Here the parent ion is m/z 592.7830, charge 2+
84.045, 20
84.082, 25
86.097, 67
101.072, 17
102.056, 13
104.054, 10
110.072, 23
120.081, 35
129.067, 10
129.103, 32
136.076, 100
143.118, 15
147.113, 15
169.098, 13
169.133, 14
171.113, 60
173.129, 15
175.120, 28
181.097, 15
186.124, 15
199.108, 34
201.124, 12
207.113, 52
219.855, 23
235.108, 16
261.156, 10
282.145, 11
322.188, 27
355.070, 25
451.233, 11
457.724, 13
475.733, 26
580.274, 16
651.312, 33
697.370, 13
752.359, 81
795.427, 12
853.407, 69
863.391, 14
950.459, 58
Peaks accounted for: 175.12 -> y1 +R; 322.19 -> y2 +F; 451.23 -> y3 +E; 580.27 -> y4 +E; 651.31 -> y5 +A; 752.36 -> y6 +T; 853.41 -> y7 +T; 950.46 -> y8 +P; 475.73 -> y8^2+; 235.11 -> b2 +YA; 207.11 -> a2; 169.10 -> internal-AP; 171.11 -> internal-PT-CO; 181.10 -> internal-PT-H2O; 199.11 -> internal-PT; 84.05 -> imm. E-H2O; 102.06 -> imm. E; 120.08 -> imm. F; 136.08 -> imm. Y
Candidates:
1. YAPTTAEEFR (0.99)
Error: +0.4 ppm | Intensity explained: 64% | Bond coverage: 8 of 9 | Species: Toxoplasma gondii | Measured neutral mass: 1183.551 Da

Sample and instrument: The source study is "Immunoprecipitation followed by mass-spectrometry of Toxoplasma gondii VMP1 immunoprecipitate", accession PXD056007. Sample source (organism): Toxoplasma gondii RH. Sample conditions: strain: RH TIR1; material: tachyzoites grown in human foreskin fibroblasts; genotype: VMP1 auxin-inducible degron, HA-tagged; treatment: no auxin (IAA); time: 48 h post-infection; extract: anti-HA immunoprecipitate. Peptides were produced with trypsin as the protease. The spectra come from Q Exactive HF, and fragmentation was by HCD.